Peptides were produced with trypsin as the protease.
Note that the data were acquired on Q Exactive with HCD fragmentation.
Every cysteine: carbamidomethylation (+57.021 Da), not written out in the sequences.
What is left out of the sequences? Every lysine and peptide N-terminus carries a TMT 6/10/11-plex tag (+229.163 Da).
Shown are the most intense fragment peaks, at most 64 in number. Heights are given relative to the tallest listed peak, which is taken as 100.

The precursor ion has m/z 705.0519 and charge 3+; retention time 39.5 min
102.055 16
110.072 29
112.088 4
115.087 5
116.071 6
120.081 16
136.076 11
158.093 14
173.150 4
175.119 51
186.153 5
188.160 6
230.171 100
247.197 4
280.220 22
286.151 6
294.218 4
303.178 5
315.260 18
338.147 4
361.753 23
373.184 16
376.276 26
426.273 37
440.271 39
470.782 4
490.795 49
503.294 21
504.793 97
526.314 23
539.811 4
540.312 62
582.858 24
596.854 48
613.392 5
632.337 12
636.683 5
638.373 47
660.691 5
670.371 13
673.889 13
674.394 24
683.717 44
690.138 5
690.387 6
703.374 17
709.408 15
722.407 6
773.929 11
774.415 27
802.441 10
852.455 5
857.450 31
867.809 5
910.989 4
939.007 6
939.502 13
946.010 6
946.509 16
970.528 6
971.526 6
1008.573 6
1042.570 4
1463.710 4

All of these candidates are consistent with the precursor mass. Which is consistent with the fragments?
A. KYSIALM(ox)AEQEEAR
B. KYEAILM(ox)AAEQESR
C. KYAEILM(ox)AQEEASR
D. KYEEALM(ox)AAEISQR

Answer: D

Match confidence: 0.99
Matched peaks:
102.06  imm(E)
112.09  imm(R-NH3)
136.08  imm(Y)
158.09  y1-NH3
175.12  y1
230.17  intact tag
286.15  y2-NH3
294.22  b1^2+
303.18  y2
373.18  y3-NH3
440.27  b3^2+
503.29  y4
504.79  b4^2+
540.31  b5^2+
596.85  b6^2+
632.34  y5
670.37  b7^2+
683.72  prec-CH4SO^3+
703.37  y6
774.42  y7
857.45  y8-CH4SO
970.53  y9-CH4SO
971.53  y9-CH4SO iso1
1008.57  b4